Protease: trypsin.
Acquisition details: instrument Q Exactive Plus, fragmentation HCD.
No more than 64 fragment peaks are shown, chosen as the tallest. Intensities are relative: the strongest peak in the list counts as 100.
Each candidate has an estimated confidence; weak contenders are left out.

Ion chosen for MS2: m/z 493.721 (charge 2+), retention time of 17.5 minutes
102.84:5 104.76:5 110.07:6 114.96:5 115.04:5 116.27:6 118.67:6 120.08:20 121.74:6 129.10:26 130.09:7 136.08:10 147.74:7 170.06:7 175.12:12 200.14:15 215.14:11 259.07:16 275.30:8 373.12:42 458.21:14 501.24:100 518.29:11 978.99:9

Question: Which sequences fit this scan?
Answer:
* [Gln->pyro-Glu]-QM[Oxidation]NIPGGDR 0.95

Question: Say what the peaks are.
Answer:
ion	m/z
y1	175.12
b2	259.07
b3	373.12
y5	501.24

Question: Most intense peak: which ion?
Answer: m/z 501.24 corresponds to y5, i.e. the last 5 residues (PGGDR), charge 1+.

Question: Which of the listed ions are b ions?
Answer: b2 and b3.

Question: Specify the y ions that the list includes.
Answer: y1 and y5.

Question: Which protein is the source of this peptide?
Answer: Testin (TES, Q9UGI8), residues 205 to 213.